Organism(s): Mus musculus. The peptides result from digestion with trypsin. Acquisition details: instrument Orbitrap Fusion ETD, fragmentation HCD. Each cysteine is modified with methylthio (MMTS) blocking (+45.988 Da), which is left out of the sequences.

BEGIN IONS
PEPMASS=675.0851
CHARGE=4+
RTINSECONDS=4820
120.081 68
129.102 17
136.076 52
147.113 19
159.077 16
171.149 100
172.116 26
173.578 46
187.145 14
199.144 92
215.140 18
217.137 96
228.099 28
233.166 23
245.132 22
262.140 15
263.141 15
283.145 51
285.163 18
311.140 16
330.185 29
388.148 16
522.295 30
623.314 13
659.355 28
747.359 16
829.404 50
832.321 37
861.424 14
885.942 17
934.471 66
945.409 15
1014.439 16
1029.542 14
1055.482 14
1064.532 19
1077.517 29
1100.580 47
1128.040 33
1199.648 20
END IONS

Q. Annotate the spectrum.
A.
| m/z | ion |
|---|---|
| 147.113 | y1 |
| 262.140 | y2 |
| 522.295 | y4 |
| 659.355 | y5 |
| 1029.542 | y8 |
| 1100.580 | y9 |
| 1199.648 | y10 |
| 829.404 | y14²⁺ |
| 885.942 | y15²⁺ |
| 934.471 | y16²⁺ |
| 623.314 | y16³⁺ |
| 1077.517 | y19²⁺ |
| 1128.040 | y20²⁺ |
| 199.144 | b2 |
| 330.185 | b3 |
| 129.102 | y1-H2O |
| 171.149 | a2 |
| 159.077 | internal TG |
| 187.145 | internal IT-CO |
| 215.140 | internal IT |
| 217.137 | internal MI-CO |
| 245.132 | internal MI |
| 388.148 | internal TGDN |
| 120.081 | Imm-F |

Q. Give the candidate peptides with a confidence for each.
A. VVMITGDNPLTACHVAQELHFIDK (prob. 99%)

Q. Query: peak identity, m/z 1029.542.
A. m/z 1029.542 is assigned as y8, that is, the last 8 residues (QELHFIDK), charge 1+.

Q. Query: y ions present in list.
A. y1, y2, y4, y5, y8, y9, y10, y14, y15, y16, y19 and y20.